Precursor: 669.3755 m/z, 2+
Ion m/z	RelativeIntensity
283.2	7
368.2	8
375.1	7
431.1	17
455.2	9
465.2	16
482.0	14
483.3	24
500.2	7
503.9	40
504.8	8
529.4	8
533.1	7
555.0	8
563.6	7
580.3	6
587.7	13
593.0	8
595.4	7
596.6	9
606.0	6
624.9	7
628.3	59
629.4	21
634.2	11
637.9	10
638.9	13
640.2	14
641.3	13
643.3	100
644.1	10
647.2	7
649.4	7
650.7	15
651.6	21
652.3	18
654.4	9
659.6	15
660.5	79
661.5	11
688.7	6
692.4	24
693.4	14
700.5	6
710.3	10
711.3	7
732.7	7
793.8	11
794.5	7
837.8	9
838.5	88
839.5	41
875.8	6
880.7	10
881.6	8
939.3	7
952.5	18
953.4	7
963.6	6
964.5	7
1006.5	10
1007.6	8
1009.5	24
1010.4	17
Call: AGTVGNPLPGVEVK
Confidence in the match: high, 99%
Mods: none | Monoisotopic mass: 1336.7351 Da | Mass error: +1.0 ppm | Matched intensity: 45% | Bond coverage: 6 of 13 | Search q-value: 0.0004 | Organism: Ceratopteris richardii | Stretches of unproven order: A1-T3, P7-L8, P9-V11, E12-K14
Peak assignments:
* 368.2 = b5-H2O
* 375.1 = y3
* 482.0 = b6-H2O
* 483.3 = b6-NH3
* 500.2 = b6
* 555.0 = y11 2+
* 580.3 = b7-NH3
* 628.3 = y6
* 629.4 = y6 iso1
* 660.5 = prec-H2O 2+
* 692.4 = b8-H2O
* 710.3 = b8
* 838.5 = y8
* 839.5 = y8 iso1
* 952.5 = y9
* 953.4 = y9 iso1
* 963.6 = b11
* 1009.5 = y10
* 1010.4 = y10 iso1

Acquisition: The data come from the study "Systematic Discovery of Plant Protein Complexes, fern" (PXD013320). Organism(s): Ceratopteris richardii. Conditions of this sample: run type: fraction series; material: frond extract; extract: native extract, size exclusion chromatography. Peptides were produced with trypsin as the protease. The spectra were recorded on Orbitrap Fusion. Fragment tolerance: 0.5 m/z.